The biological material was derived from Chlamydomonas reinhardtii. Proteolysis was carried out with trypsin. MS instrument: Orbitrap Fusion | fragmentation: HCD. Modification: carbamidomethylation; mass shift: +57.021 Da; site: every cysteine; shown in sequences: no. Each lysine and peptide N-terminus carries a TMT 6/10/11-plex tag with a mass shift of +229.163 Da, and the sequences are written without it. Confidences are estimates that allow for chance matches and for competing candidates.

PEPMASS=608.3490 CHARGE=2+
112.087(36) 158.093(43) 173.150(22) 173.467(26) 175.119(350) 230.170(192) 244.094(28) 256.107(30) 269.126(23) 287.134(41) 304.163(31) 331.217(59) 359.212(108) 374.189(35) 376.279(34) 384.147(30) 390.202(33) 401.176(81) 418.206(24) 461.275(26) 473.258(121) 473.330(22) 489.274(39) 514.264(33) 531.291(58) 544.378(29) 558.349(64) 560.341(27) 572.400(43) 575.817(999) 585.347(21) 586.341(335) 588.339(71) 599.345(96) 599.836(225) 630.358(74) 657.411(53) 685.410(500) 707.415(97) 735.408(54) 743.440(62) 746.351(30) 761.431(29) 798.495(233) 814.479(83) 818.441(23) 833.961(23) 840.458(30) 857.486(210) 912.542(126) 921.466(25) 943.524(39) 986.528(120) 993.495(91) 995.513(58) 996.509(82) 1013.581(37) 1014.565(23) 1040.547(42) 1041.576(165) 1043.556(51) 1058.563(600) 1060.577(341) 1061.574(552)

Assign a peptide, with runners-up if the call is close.
ENLVINER
Chance of being right: 99%

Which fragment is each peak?
112.087: immonium R-NH3
158.093: y1-NH3
175.119: y1
230.170: intact tag
244.094: int. NE
287.134: y2-NH3
304.163: y2
331.217: a1
359.212: b1
401.176: y3-NH3
418.206: y3
473.258: b2
514.264: y4-NH3
531.291: y4
558.349: a3
586.341: b3
599.345: precursor-H2O 2+
599.836: precursor-NH3 2+
630.358: y5
657.411: a4
685.410: b4
743.440: y6
798.495: b5
840.458: y7-NH3
857.486: y7
912.542: b6
1013.581: a7
1041.576: b7